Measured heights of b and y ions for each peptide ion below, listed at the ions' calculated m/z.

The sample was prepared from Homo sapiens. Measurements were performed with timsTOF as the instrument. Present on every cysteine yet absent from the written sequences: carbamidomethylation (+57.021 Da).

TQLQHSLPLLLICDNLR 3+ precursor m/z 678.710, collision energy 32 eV
343.1976 ... 0.54 <b3>
395.6974 ... 0.74 <y6 2+>
453.2456 ... 0.48 <b8 2+>
471.2562 ... 0.50 <b4>
509.7876 ... 1.00 <b9 2+>
517.2729 ... 0.53 <y4>
566.3297 ... 0.61 <b10 2+>
608.3151 ... 0.35 <b5>
622.8717 ... 0.66 <b11 2+>
677.3035 ... 0.78 <y5>
695.3471 ... 0.31 <b6>
782.4374 ... 0.46 <y13 2+>
790.3876 ... 0.44 <y6>
808.4312 ... 0.33 <b7>
903.4717 ... 0.65 <y7>
1016.5557 ... 0.34 <y8>
1018.5680 ... 0.22 <b9>
1131.6521 ... 0.73 <b10>
1226.6925 ... 0.31 <y10>
1244.7361 ... 0.21 <b11>

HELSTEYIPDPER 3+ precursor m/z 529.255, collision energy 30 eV
304.1616 ... 0.48 <y2>
380.1928 ... 0.27 <b3>
401.2143 ... 1.00 <y3>
467.2249 ... 0.23 <b4>
487.2349 ... 0.75 <b8 2+>
516.2413 ... 0.49 <y4>
568.2725 ... 0.37 <b5>
613.2940 ... 0.91 <y5>
697.3151 ... 0.87 <b6>
726.3781 ... 0.27 <y6>
860.3785 ... 0.40 <b7>
889.4414 ... 0.40 <y7>
973.4625 ... 0.19 <b8>

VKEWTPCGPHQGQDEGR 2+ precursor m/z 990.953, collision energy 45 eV
476.2100 ... 0.71 <y4>
644.3402 ... 0.45 <b5>
661.2900 ... 1.00 <y6>
789.3486 ... 0.54 <y7>
1023.4603 ... 0.22 <y9>
1080.4817 ... 0.75 <y10>
1337.5652 ... 0.38 <y12>

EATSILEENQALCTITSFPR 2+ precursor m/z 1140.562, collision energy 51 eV
389.1667 ... 0.49 <b4>
419.2401 ... 0.26 <y3>
502.2508 ... 0.51 <b5>
506.2722 ... 0.34 <y4>
607.3198 ... 0.32 <y5>
615.3348 ... 0.77 <b6>
720.4039 ... 0.41 <y6>
744.3774 ... 0.28 <b7>
821.4516 ... 1.00 <y7>
873.4200 ... 0.57 <b8>
981.4822 ... 0.15 <y8>
987.4630 ... 0.17 <b9>
1094.5663 ... 0.23 <y9>
1115.5215 ... 0.15 <b10>
1165.6034 ... 0.40 <y10>

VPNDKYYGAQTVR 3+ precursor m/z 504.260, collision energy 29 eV
375.2350 ... 0.36 <y3>
503.2936 ... 0.17 <y4>
504.7429 ... 0.15 <b9 2+>
543.2905 ... 0.37 <y9 2+>
574.3307 ... 0.72 <y5>
619.2960 ... 0.25 <b11 2+>
631.3522 ... 1.00 <y6>
657.8255 ... 0.55 <y11 2+>
706.3519 ... 0.46 <y12 2+>
717.3566 ... 0.40 <b6>
794.4155 ... 0.41 <y7>
957.4789 ... 0.27 <y8>
1314.6437 ... 0.23 <y11>

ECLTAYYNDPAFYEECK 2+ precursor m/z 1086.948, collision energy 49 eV
403.1646 ... 0.91 <b3>
436.1860 ... 1.00 <y3>
504.2122 ... 0.52 <b4>
565.2286 ... 0.69 <y4>
575.2494 ... 0.75 <b5>
728.2920 ... 0.88 <y5>
738.3127 ... 0.80 <b6>
875.3604 ... 0.44 <y6>
901.3760 ... 0.47 <b7>
1043.4503 ... 0.50 <y8>
1130.4459 ... 0.24 <b9>
1158.4772 ... 0.40 <y9>
1272.5201 ... 0.55 <y10>
1435.5835 ... 0.18 <y11>
1608.6675 ... 0.60 <b13>

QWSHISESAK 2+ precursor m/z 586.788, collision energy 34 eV
315.1452 ... 0.46 <b2>
521.2566 ... 0.92 <y5>
539.2361 ... 1.00 <b4>
634.3406 ... 0.37 <y6>
652.3202 ... 0.57 <b5>
771.3995 ... 0.54 <y7>
858.4316 ... 0.34 <y8>

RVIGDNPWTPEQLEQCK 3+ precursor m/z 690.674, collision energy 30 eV
307.1435 ... 0.42 <y2>
435.2020 ... 0.56 <y3>
516.2449 ... 1.00 <y8 2+>
520.2696 ... 0.80 <b9 2+>
541.3093 ... 0.60 <b5>
564.2446 ... 0.81 <y4>
566.7688 ... 0.81 <y9 2+>
655.3522 ... 0.85 <b6>
708.3348 ... 0.81 <y11 2+>
752.4050 ... 0.42 <b7>
765.3563 ... 0.51 <y12 2+>
805.3873 ... 0.35 <y6>
818.4099 ... 0.22 <b14 2+>
938.4843 ... 0.35 <b8>
1031.4827 ... 0.10 <y8>
1039.5320 ... 0.45 <b9>
1132.5303 ... 0.39 <y9>